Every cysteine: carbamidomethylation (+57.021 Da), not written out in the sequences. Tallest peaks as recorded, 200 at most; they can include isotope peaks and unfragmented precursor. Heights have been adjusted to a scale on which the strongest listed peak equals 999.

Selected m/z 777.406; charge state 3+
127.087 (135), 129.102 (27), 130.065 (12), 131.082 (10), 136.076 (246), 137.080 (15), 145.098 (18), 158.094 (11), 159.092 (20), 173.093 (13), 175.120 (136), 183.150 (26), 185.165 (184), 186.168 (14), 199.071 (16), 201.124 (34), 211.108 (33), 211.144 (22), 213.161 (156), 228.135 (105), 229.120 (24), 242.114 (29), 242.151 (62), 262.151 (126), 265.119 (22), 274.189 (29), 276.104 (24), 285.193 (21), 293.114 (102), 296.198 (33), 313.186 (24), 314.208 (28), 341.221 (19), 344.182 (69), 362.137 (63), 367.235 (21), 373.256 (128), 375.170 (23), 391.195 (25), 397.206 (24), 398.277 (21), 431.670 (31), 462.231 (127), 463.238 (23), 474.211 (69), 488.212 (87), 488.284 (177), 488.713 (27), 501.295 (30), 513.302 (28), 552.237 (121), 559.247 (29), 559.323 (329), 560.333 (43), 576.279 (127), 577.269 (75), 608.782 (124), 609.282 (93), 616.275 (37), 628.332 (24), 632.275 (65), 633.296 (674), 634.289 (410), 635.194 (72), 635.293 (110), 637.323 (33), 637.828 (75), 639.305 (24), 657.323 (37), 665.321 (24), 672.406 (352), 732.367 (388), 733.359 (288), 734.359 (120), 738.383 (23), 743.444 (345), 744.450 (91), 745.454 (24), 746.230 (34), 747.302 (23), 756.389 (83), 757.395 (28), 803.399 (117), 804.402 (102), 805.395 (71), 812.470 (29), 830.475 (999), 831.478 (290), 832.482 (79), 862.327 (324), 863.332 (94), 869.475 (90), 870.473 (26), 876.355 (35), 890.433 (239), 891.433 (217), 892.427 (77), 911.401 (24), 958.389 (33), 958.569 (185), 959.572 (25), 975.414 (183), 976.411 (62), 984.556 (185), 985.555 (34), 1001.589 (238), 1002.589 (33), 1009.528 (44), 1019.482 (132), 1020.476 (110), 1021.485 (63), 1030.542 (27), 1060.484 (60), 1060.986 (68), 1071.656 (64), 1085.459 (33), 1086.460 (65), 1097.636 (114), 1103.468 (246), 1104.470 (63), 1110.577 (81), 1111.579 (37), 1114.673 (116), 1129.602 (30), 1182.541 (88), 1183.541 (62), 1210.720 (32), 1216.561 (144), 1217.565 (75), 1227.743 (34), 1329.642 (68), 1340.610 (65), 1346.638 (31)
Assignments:
- y1, 175.120
- y2, 274.189
- y3, 373.256
- y4, 488.284
- y5, 559.323
- y6, 672.406
- y7, 743.444
- y8, 830.475
- y9, 1001.589
- y9++, 501.295
- y10, 1114.673
- y11, 1227.743
- b2, 228.135
- b3, 375.170
- b5, 632.275
- b6, 747.302
- b7, 862.327
- b8, 975.414
- b9, 1103.468
- b10, 1216.561
- b11, 1329.642
- y1-NH3, 158.094
- y8-H2O, 812.470
- y9-NH3, 984.556
- y10-NH3, 1097.636
- y11-NH3, 1210.720
- b2-NH3, 211.108
- b8-NH3, 958.389
- b9-H2O, 1085.459
- int(DI-CO), 201.124
- int(DI), 229.120
- int(IQ), 242.151
- int(QM[Oxidation]), 276.104
- int(LK[Carbamyl]), 285.193
- int(LLK[Carbamyl]), 398.277
- y7 M+1, 744.450
- y7 M+2, 745.454
- y8 M+1, 831.478
- y8 M+2, 832.482
- b7 M+1, 863.332
- b8 M+1, 976.411
- y9-NH3 M+1, 985.555
- y9 M+1, 1002.589
- b9 M+1, 1104.470
- b10 M+1, 1217.565
Suggested sequence: VQM[Oxidation]QEDDIQLLK[Carbamyl]SALADVVR
Confidence: strong
PTMs: oxidation on M3 and carbamylation on K12; Monoisotopic mass: 2329.1948 Da; Cleavages seen: 17 of 19; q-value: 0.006; From protein: Echinoderm microtubule-associated protein-like 1 (Eml1, Q05BC3); Residues: 45-64; Observed mass: 2329.196 Da; Order not fixed by the main ion series: V1-Q2, Q4-E5

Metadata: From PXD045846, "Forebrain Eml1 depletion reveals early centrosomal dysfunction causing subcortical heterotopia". Organism: Mus musculus. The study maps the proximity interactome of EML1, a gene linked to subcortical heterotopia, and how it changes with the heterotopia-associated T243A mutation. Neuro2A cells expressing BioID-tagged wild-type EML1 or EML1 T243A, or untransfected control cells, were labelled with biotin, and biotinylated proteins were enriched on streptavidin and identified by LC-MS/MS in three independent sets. The sample: strain: Neuro2A; material: cells; genotype: BioID-EML1 wild type; treatment: biotin; dose: 0.05 mM; extract: streptavidin pull-down of biotinylated proteins. Proteins were digested with trypsin. Setup: Q Exactive, HCD.